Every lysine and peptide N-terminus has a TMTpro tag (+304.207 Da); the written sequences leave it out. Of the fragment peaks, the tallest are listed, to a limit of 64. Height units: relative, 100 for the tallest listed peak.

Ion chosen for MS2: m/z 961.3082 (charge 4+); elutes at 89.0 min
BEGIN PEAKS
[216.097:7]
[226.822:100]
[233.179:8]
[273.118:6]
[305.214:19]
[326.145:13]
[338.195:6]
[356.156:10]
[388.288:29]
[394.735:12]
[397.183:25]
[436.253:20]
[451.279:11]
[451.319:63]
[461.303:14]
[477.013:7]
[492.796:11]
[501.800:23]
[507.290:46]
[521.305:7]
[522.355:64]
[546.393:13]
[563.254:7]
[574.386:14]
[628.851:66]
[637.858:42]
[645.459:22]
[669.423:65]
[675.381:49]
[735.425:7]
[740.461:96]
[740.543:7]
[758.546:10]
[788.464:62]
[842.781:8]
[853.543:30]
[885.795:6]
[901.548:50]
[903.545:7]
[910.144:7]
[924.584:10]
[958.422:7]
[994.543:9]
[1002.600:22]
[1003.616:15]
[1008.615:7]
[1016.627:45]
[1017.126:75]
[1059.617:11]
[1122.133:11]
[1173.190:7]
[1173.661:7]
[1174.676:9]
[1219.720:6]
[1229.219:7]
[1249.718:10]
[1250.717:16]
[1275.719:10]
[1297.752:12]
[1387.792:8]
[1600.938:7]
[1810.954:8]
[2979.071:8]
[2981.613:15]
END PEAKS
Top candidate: MAPALLTGNTIVIKPSEFTPNNAIAFAK, 99%
Modified residues: only the fixed ones; Precursor mass error: +1.0 ppm; Explained intensity: 62%; Cleavages seen: 19 of 27; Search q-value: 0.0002; Order taken from the database: P3-A4, T10-I11, V12-I13, P15-E17, F18-T19, P20-N22
Assigned peaks: y4 740.461, b14²⁺ iso1 1017.126, y3 669.423, y2 522.355, y1 451.319, b5 788.464, b6 901.548, b4 675.381, b2 507.290, b14²⁺ 1016.627, y5 853.543, int(PNNA) 397.183, b7 1002.600, int(VIK) 645.459, b1 436.253, whole tag 305.214, int(PNN) 326.145, int(IK) 546.393, y15²⁺ 1122.133, b8 1059.617, int(IVIK) 758.546, y9 1249.718, y6 924.584, b11 1387.792, y14 1810.954, int(NT) 216.097, b17²⁺ 1173.190, b9 1173.661, int(TGN) 273.118

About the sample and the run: Digestion was done with trypsin. Mass spectrometer: Orbitrap Fusion Lumos.